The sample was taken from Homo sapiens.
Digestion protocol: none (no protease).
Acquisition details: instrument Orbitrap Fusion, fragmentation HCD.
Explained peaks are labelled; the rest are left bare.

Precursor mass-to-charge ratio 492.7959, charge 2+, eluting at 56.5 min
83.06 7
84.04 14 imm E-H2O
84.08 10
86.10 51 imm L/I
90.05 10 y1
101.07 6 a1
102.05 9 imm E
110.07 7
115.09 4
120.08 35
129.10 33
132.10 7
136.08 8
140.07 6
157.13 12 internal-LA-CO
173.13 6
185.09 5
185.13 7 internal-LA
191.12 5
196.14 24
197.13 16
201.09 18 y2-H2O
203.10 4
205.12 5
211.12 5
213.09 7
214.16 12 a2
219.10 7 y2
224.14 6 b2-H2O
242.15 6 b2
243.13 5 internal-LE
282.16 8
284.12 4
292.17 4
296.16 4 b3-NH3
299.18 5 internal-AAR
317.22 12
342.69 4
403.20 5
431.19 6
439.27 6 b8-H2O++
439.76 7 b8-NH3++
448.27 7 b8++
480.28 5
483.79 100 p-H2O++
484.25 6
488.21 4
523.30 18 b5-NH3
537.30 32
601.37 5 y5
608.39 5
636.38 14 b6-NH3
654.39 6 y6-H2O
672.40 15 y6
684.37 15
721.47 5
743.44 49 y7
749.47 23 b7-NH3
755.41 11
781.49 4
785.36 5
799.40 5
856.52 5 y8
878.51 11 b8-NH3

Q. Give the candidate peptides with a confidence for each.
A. QLAARILEA (prob. 0.99)
Looks chimeric with: ETAFGYKGL, charge 2, m/z 493.25; its peaks: 132.10 (y1); 317.22 (y3); 480.28 (y4); 537.30 (y5); 684.37 (y6); 755.41 (y7)